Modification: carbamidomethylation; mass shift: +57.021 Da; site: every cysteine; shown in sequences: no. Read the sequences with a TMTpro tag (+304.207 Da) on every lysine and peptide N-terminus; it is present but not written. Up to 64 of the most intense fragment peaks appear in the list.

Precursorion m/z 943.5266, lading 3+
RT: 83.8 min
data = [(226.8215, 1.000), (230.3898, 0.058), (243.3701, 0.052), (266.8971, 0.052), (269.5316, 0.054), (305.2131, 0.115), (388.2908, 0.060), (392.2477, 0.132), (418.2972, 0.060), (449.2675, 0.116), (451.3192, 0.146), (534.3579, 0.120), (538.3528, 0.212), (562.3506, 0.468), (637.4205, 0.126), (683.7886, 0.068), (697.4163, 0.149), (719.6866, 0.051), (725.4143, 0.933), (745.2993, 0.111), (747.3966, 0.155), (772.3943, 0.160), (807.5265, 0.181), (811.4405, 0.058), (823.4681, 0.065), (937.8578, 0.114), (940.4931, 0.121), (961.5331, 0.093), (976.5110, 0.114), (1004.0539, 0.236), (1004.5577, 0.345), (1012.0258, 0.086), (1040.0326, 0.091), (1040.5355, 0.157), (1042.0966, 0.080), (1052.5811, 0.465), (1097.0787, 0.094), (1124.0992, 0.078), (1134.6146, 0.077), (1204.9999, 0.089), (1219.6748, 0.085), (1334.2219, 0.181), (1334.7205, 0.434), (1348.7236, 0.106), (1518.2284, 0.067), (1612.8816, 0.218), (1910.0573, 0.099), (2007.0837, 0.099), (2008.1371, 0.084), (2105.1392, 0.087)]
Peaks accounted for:
- y1 +K, 451.32
- y2 +S, 538.35
- y3 +V, 637.42
- y5 +GI, 807.53
- y14, 1612.88
- y17 +PSL, 1910.06
- y18(2+) +P, 1004.05
- y19(2+) +P, 1052.58
- b1 +S, 392.25
- b2 +G, 449.27
- b3 +L, 562.35
- b4 +Y, 725.41
- a3, 534.36
- a4, 697.42
- prec-NH3(3+), 937.86
- intact tag, 305.21
- y18(2+)+i, 1004.56
Possible identities:
1. SGLYPPPSLPSGLGTEAAGIVSK and a sodium ion in place of a proton (+21.982 Da), position not fixed by the fragments (fairly high)
Observed mass: 2827.558 Da

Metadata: Protease: trypsin. The instrument used was Orbitrap Fusion Lumos.